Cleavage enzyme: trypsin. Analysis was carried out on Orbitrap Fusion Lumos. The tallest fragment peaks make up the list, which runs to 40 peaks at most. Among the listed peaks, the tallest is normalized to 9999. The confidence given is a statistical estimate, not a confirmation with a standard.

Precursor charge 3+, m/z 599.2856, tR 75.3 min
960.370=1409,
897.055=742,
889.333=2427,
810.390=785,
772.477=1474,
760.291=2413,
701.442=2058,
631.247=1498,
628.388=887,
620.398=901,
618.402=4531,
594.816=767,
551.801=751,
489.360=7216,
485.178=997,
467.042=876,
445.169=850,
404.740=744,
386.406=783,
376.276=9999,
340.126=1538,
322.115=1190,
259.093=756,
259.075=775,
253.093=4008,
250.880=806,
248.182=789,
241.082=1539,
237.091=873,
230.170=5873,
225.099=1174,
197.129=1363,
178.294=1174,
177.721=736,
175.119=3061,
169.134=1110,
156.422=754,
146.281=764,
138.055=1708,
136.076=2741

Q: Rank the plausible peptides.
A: DHSYQEEAAM[Oxidation]ELK[TMT6plex] (0.99)

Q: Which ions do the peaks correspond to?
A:
  376.276 y1
  489.360 y2
  230.170 cleaved tag
  618.402 y3
  253.093 b2
  136.076 immonium Y
  889.333 b7
  760.291 b6
  701.442 y4-CH4SO
  241.082 internal EE-H2O
  340.126 b3
  631.247 b5
  772.477 y5-CH4SO
  960.370 b8
  322.115 b3-H2O
  225.099 a2
  485.178 b4-H2O
  445.169 b7²⁺
  259.093 internal EE

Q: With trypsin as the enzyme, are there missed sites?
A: There are none.

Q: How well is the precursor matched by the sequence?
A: Error +2.9 ppm vs. calculated m/z 599.2838.

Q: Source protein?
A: Myelin-oligodendrocyte glycoprotein (Mog, Q61885), residues 130 to 142.

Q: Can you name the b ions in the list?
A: b2, b3, b5, b6, b7 and b8.